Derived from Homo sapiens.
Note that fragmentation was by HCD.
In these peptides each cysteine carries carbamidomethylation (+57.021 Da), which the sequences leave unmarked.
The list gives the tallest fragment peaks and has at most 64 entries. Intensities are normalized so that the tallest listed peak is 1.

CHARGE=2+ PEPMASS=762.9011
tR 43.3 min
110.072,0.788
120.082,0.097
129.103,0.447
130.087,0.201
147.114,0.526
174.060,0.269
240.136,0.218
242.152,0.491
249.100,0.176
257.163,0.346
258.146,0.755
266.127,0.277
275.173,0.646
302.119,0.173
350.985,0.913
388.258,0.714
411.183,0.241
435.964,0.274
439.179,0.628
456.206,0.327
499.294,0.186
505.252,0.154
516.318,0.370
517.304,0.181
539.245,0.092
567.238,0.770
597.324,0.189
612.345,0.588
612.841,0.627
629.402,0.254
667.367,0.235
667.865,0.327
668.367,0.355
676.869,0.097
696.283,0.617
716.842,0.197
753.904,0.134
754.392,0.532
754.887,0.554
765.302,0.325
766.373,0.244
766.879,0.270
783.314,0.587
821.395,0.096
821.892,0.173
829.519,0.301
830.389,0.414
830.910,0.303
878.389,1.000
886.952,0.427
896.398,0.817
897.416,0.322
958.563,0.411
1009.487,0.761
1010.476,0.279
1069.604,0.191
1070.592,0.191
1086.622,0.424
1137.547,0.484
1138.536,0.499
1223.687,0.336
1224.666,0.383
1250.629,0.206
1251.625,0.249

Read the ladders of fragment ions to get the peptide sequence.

The neutral mass calculated from the precursor m/z 762.9011 and charge 2+ is 1523.788 Da.

y ions read from the C-terminal end; the starting point is water plus a proton (19.018):
y1 147.114: +128.096 = K
y2 275.173: +128.059 = Q
y3 388.258: +113.085 = L/I
y4 516.318: +128.060 = Q
y5 629.402: +113.084 = L/I
y7 829.519: +200.117 = a gap, perhaps L/I + S, or T + V
y8 958.563: +129.044 = E
y9 1086.622: +128.059 = Q
y10 1223.687: +137.065 = H
Subtracting the last y ion from MH+: 301.11 = a gap, perhaps D + W

b series, read from the N-terminus, beginning at a proton (1.007):
b1 174.060: +173.053 = M with the terminal +42.01
b2 302.119: +128.059 = Q
b3 439.179: +137.060 = H
b4 567.238: +128.059 = Q
b5 696.283: +129.045 = E
b6 783.314: +87.031 = S
b7 896.398: +113.084 = L/I
b8 1009.487: +113.089 = L/I
b9 1137.547: +128.060 = Q
b10 1250.629: +113.082 = L/I
Delta (MH+ - H2O - last b): 256.16 = a gap, perhaps K + Q

The match is the peptide (ac)-MQHQESIIQLQK. Its calculated mass is 1523.777 Da. The masses do not tell L from I, so that choice is not read from the ladders.

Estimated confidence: firm, 99%
What each peak is: 878.39 (b7-H2O); 896.40 (b7); 110.07 (Imm-H); 567.24 (b4); 1009.49 (b8); 258.15 (y2-NH3); 388.26 (y3); 275.17 (y2); 439.18 (b3); 696.28 (b5); 612.35 (y10 2+); 783.31 (b6); 754.89 (prec-NH3 2+ iso1); 754.39 (prec-NH3 2+); 147.11 (y1); 242.15 (int(IQ)); 1137.55 (b9); 129.10 (y1-H2O); 1086.62 (y9); 958.56 (y8); 516.32 (y4); 668.37 (y11-NH3 2+ iso1); 257.16 (y2-H2O); 1223.69 (y10); 667.87 (y11-NH3 2+); 765.30 (b6-H2O); 829.52 (y7); 266.13 (int(QH)); 174.06 (b1); 629.40 (y5); 1251.63 (b10 iso1); 411.18 (a3); 667.37 (y11-H2O 2+); 1250.63 (b10); 130.09 (y1-NH3); 1069.60 (y9-NH3); 499.29 (y4-NH3); 302.12 (b2); 539.25 (a4)